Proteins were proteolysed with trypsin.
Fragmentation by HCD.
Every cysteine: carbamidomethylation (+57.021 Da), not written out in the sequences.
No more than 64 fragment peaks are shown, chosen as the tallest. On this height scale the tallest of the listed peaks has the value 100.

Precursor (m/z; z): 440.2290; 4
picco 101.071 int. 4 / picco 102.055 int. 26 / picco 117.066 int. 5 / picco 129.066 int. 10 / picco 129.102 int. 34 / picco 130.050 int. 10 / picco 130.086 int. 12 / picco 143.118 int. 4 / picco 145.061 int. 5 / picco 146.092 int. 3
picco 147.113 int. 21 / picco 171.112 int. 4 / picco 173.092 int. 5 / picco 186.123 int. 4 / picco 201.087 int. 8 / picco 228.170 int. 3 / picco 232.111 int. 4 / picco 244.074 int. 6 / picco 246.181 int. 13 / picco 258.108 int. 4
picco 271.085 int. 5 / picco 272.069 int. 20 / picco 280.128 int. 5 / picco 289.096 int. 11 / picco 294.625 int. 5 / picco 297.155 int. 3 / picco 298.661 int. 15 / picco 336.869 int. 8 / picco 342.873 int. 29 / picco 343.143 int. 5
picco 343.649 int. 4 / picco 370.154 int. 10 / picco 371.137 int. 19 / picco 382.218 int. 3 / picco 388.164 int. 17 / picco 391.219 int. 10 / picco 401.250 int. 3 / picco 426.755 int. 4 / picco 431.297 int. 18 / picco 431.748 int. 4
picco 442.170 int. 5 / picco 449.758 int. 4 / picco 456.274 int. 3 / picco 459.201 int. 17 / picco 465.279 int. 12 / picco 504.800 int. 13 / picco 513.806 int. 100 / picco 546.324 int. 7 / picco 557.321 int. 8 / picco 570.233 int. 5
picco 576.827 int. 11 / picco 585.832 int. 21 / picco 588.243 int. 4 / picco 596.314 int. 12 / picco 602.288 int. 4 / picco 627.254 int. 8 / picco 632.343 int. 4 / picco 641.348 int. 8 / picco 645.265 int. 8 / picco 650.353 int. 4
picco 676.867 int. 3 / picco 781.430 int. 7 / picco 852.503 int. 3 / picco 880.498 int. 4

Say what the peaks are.
y1 147.113, y2 246.181, y4 431.297, y5 546.324, y7(2+) 401.250, y8(2+) 465.279, y9(2+) 513.806, y9(3+) 342.873, y10(2+) 557.321, y11(2+) 585.832, y12(2+) 650.353, b2 289.096, b3 388.164, b4 459.201, b5 588.243, b6 645.265, y1-H2O 129.102, y1-NH3 130.086, y2-H2O 228.170, y11-H2O(2+) 576.827, y12-H2O(2+) 641.348, y13-H2O(2+) 676.867, b2-H2O 271.085, b2-NH3 272.069, b3-H2O 370.154, b3-NH3 371.137, b4-NH3 442.170, b5-H2O 570.233, b6-H2O 627.254, a1 101.071, GS-CO internal 117.066, VA-CO internal 143.118, GS internal 145.061, VA internal 171.112, AE-CO internal 173.092, GK internal 186.123, AE internal 201.087, AEG internal 258.108, PQR internal 382.218, PQRVN[Deamidated] internal 596.314, imm E 102.055

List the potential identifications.
1. QCVAEGSPQRVN[Deamidated]GKVK, firm, 99%

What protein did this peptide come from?
Nidogen-1 (NID1, P14543), residues 424 to 439.